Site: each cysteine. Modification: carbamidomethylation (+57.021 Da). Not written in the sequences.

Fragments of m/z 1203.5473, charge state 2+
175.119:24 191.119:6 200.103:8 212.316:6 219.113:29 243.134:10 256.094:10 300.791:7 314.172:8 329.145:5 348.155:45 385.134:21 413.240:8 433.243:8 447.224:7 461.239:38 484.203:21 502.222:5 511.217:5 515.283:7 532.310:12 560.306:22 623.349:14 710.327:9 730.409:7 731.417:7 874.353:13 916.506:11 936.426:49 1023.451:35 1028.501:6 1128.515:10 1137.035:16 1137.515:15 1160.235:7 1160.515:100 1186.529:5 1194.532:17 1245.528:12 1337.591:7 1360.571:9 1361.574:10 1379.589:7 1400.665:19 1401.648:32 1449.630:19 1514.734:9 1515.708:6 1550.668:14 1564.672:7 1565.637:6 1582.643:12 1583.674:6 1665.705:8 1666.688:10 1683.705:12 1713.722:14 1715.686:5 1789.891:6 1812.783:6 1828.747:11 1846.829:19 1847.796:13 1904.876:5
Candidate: FAELVYTGFW(diox)HSPECEFVR
Conf.: probable, 90%
Mods: dioxidation on W10 | Share of listed intensity explained: 54% | From protein: Argininosuccinate synthase (Ass1, P09034) | Position in protein: 317-335 | Organism: Rattus norvegicus | Measured neutral mass: 2405.080 Da | Residues the ladder does not order: F1-A2, T7-F9, P13-E14, C15-V18
Annotation:
y1	175.119
a2	191.119
b2	219.113
int. EL	243.134
int. AEL	314.172
b3	348.155
int. AELV	413.240
a4	433.243
b4	461.239
a5	532.310
b5	560.306
y5	710.327
y7	936.426
y8	1023.451
b9	1028.501
y9	1160.515
precursor-H2O++	1194.532
y10-H2O	1360.571
y10-NH3	1361.574
y12-H2O	1564.672
y12-NH3	1565.637
y13-H2O	1665.705
y13-NH3	1666.688
y13	1683.705
y14-H2O	1828.747

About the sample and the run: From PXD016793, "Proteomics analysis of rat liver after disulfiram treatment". Organism of origin: Rattus norvegicus. Digested with trypsin. Precursors were fragmented using HCD; instrument: Q Exactive.